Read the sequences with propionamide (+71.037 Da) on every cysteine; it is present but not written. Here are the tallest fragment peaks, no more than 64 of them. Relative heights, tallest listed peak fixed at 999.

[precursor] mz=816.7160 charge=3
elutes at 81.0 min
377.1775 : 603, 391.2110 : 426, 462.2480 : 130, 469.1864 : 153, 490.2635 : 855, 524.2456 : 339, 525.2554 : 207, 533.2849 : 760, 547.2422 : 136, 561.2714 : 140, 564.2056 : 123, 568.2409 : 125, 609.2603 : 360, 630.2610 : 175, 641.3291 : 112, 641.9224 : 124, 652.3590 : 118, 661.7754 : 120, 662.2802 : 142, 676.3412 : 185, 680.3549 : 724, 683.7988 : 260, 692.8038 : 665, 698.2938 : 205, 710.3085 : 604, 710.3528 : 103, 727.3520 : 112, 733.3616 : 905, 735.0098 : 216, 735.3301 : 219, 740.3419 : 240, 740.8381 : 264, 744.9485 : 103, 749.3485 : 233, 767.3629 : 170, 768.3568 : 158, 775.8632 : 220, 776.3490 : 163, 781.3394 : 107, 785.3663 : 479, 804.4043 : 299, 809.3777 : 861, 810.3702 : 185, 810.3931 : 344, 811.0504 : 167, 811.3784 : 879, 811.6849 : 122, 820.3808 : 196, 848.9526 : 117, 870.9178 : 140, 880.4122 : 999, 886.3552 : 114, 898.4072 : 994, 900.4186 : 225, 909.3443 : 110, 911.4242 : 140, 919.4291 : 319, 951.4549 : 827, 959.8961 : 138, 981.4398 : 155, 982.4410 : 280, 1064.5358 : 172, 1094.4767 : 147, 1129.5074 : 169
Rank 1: HGESICLSPCNTLAAVTDDFGR (firm)
PTMs: only the fixed ones
Chemical formula: C102H162N30O36S2
Monoisotopic mass: 2447.1209 Da
Precursor error: +2.1 ppm
Cleavages seen: 11 of 21
Protein match: Rab3 GTPase-activating protein non-catalytic subunit (RAB3GAP2, Q9H2M9)
Position in protein: 386-407
Taxon: Homo sapiens
Precursor neutral mass: 2447.126 Da
Identified fragments:
- y5, 609.2603
- y6, 710.3085
- y7, 809.3777
- y8, 880.4122
- y9, 951.4549
- y10, 1064.5358
- y13²⁺, 727.3520
- y14²⁺, 775.8632
- b5, 524.2456
- b6, 698.2938
- b7, 811.3784
- b8, 898.4072
- b12²⁺, 692.8038
- b13²⁺, 749.3485
- b15²⁺, 820.3808
- y14-NH3²⁺, 767.3629
- y15-H2O²⁺, 810.3702
- b12-H2O²⁺, 683.7988
- b13-H2O²⁺, 740.3419
- b13-NH3²⁺, 740.8381
- b14-NH3²⁺, 776.3490
- b17-H2O²⁺, 911.4242
- prec-NH3³⁺, 811.0504

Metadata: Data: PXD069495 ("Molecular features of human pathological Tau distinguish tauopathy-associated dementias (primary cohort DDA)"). Sample origin: Homo sapiens. Experimental condition: material: cerebral cortex; clinical group: chronic traumatic encephalopathy; extract: sarkosyl-insoluble fraction. Protein digestion was performed with trypsin. MS instrument: timsTOF Pro.